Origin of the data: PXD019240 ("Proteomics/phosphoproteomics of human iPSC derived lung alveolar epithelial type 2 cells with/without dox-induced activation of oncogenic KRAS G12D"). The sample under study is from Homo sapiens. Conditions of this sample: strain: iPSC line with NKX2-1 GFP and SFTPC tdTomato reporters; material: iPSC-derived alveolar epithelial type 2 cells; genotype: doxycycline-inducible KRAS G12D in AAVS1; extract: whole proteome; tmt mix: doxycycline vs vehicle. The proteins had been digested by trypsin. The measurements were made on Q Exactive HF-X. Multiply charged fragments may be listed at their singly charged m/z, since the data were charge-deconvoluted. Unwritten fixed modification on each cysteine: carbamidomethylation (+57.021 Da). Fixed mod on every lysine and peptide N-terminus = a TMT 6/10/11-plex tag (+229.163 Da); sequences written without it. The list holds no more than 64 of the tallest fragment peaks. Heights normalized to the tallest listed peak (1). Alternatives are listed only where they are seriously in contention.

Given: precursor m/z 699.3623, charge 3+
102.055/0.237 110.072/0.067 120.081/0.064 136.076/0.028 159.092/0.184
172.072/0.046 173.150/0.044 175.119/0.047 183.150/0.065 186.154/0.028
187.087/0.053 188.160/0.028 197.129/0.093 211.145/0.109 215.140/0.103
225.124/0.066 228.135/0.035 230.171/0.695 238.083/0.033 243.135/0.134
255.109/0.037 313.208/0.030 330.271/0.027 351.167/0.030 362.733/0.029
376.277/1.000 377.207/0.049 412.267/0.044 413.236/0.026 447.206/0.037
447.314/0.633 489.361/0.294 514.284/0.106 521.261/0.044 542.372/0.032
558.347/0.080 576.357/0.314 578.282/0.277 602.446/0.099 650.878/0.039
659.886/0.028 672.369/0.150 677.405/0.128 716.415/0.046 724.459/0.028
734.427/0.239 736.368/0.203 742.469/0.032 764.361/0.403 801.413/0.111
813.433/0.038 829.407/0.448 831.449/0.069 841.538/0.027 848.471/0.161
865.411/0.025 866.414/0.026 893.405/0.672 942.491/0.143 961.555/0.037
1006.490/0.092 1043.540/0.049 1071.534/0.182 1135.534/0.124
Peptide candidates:
* M(ox)SGGWELELNGTEAK (prob. 99%)
Elemental formula: C85[13C]8H148N20[15N]2O30S; Calculated mass: 2095.0662 Da; Matched intensity: 79%; Backbone bonds with an ion: 13 of 14; Protein match: Complement component 1 Q subcomponent-binding protein, mitochondrial (C1QBP, Q07021); Protein positions: 105-119; Protein's organism: Homo sapiens; Residues the ladder does not order: S2-G3
Assigned peaks: 102.055 -> imm E, 159.092 -> imm W, 172.072 -> NG internal, 215.140 -> EL-CO internal, 225.124 -> EL-H2O internal, 228.135 -> LN internal, 230.171 -> intact tag, 243.135 -> EL internal, 376.277 -> y1+, 377.207 -> b1+, 447.314 -> y2+, 514.284 -> b4-CH4SO+, 521.261 -> b3+, 558.347 -> y3-H2O+, 576.357 -> y3+, 578.282 -> b4+, 677.405 -> y4+, 716.415 -> y5-H2O+, 734.427 -> y5+, 736.368 -> a5+, 764.361 -> b5+, 829.407 -> b6-CH4SO+, 831.449 -> y6-NH3+, 848.471 -> y6+, 865.411 -> a6+, 866.414 -> a6+ 13C, 893.405 -> b6+, 942.491 -> b7-CH4SO+, 961.555 -> y7+, 1006.490 -> b7+, 1071.534 -> b8-CH4SO+, 1135.534 -> b8+